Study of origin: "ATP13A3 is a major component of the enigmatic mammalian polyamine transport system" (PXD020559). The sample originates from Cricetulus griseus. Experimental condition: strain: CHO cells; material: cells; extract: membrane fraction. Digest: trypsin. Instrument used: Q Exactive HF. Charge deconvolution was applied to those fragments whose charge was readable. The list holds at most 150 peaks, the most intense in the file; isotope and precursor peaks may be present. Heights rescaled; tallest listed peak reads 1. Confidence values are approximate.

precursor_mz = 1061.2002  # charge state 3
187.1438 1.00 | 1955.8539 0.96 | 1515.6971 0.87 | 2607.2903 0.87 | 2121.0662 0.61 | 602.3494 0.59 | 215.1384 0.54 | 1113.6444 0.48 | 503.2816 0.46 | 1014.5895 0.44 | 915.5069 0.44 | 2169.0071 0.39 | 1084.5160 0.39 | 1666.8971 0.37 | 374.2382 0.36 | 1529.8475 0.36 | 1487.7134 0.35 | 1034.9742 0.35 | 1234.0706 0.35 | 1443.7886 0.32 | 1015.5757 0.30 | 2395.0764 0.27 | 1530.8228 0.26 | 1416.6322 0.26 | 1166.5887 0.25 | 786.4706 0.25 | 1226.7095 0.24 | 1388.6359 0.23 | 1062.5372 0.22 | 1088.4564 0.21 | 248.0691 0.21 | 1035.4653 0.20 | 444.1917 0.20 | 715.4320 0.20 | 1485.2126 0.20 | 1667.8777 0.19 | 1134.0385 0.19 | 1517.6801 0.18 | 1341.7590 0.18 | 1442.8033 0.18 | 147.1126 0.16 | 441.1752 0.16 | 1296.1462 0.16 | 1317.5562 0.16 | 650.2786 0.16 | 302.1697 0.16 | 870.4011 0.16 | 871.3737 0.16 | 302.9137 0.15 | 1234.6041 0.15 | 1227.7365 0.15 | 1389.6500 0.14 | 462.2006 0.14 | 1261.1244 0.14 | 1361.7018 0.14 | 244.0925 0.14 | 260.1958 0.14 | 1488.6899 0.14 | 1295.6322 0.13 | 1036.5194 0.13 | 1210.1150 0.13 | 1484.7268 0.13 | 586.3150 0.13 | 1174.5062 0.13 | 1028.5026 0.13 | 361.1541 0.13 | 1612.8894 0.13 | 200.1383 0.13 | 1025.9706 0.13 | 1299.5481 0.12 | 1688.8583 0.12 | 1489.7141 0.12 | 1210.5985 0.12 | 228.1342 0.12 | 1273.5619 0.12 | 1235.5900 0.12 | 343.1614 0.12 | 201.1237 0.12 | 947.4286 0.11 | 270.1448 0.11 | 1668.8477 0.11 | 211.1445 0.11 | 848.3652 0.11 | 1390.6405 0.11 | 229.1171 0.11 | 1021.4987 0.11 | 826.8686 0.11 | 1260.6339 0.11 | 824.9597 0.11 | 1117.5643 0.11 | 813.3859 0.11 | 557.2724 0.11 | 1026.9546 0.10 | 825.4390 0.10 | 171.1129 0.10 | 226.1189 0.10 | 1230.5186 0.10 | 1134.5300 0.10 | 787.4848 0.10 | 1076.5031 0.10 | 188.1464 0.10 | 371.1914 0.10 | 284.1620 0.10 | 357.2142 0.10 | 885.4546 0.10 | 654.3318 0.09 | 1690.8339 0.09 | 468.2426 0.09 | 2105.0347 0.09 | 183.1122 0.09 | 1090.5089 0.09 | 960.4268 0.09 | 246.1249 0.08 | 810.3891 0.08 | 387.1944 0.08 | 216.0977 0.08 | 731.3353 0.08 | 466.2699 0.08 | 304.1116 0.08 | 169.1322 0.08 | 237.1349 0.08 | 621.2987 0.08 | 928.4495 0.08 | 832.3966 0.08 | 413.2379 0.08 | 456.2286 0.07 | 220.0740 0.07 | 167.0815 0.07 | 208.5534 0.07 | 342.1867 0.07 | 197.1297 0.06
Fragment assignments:
- 147.1126: y1
- 260.1958: y2
- 374.2382: y3
- 503.2816: y4
- 602.3494: y5
- 715.4320: y6
- 786.4706: y7
- 915.5069: y8
- 1014.5895: y9
- 1113.6444: y10
- 1341.7590: y12
- 1442.8033: y13
- 1529.8475: y14
- 1666.8971: y15
- 1166.5887: y22++
- 1210.1150: y23++
- 1260.6339: y24++
- 2607.2903: y25
- 215.1384: b2
- 302.1697: b3
- 462.2006: b4
- 1088.4564: b10
- 1230.5186: b12
- 1317.5562: b13
- 1416.6322: b14
- 1515.6971: b15
- 826.8686: b16++
- 870.4011: b17++
- 1955.8539: b19
- 1034.9742: b20++
- 1084.5160: b21++
- 1134.0385: b22++
- 1234.0706: b24++
- 357.2142: y3-NH3
- 825.4390: y15-NH3++
- 1295.6322: y25-NH3++
- 197.1297: b2-H2O
- 284.1620: b3-H2O
- 444.1917: b4-H2O
- 557.2724: b5-H2O
- 1299.5481: b13-H2O
- 1025.9706: b20-H2O++
- 187.1438: a2
- 1388.6359: a14
- 183.1122: int. LS-H2O
- 200.1383: int. NL-CO
- 201.1237: int. LS
- 216.0977: int. EN-CO
- 220.0740: int. SC[Carbamidomethyl]-CO
- 228.1342: int. NL
- 229.1171: int. DL
- 237.1349: int. VH
- 244.0925: int. EN
- 248.0691: int. SC[Carbamidomethyl]
- 304.1116: int. STD
- 343.1614: int. VEN
- 361.1541: int. LSC[Carbamidomethyl]
- 413.2379: int. VEAI
- 188.1464: a2 M+1
- 1389.6500: a14 M+1
Suggested sequence: TLSC[Carbamidomethyl]LSTSTDAASVVHSTDLVVEAIVENLK with a sodium ion in place of a proton (+21.982 Da); the site is not settled (0.90)
Precursor neutral mass: 3180.579 Da